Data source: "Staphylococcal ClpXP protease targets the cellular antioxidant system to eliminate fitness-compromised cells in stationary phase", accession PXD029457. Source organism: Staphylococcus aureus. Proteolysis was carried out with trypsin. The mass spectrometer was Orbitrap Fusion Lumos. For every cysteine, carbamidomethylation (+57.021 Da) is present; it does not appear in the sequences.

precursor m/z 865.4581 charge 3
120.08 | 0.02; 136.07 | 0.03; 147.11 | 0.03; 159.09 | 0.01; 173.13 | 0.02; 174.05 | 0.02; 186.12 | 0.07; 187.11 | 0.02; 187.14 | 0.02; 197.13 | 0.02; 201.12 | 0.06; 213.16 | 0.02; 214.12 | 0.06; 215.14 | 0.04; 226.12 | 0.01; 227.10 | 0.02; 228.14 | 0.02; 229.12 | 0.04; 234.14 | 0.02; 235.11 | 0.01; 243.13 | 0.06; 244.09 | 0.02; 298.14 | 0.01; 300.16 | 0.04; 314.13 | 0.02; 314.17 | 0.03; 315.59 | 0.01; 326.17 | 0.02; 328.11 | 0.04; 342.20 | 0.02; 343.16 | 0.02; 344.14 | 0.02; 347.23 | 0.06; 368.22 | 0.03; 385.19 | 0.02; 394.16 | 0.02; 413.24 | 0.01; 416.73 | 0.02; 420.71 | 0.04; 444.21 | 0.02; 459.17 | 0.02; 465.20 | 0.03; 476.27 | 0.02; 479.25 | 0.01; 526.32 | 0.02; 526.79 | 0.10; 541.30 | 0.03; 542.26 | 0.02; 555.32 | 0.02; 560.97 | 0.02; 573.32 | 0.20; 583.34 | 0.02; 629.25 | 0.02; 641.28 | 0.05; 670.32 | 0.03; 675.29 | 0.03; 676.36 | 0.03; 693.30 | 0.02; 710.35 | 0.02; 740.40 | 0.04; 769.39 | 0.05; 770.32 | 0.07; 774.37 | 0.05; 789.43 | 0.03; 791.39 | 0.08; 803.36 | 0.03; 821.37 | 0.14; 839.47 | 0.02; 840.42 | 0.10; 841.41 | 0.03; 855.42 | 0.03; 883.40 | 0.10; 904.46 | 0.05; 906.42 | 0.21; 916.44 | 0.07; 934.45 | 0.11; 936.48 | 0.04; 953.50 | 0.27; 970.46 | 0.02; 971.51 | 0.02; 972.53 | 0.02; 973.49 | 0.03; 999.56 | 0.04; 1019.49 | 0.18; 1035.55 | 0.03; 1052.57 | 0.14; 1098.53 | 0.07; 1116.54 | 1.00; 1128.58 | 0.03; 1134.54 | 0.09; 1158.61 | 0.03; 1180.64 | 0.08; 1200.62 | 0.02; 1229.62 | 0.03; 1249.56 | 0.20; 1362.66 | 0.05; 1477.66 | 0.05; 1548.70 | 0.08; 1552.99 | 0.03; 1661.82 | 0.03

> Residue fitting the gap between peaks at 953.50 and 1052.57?
The observed gap, 99.07, agrees with the residue mass of valine (V), 99.07.

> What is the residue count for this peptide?
Residue count: 25.

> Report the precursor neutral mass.
2593.352 Da, calculated as (m/z − 1.00728) × 3.

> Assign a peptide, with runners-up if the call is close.
NVEQAGAVALVLEAIPN[Deamidated]DLAEEISK, 99%

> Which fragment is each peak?
y1	147.11
y2	234.14
y3	347.23
y4	476.27
y6	676.36
y7	789.43
y8	904.46
y9	1019.49
y10	1116.54
y11	1229.62
b2	214.12
b3	343.16
b5	542.26
b7	670.32
b8	769.39
b9	840.42
b10	953.50
b11	1052.57
y10-H2O	1098.53
b10-NH3	936.48
b11-NH3	1035.55
a2	186.12
IS-CO internal	173.13
IS internal	201.12
LV internal	213.16
LE-CO internal	215.14
GAV internal	228.14
VE internal	229.12
LE internal	243.13
DLA internal	300.16
LEA internal	314.17
IPN[Deamidated] internal	326.17
PN[Deamidated]D internal	328.11
VLE internal	342.20
N[Deamidated]DL internal	344.14
VLEA internal	413.24
PN[Deamidated]DLAE internal	641.28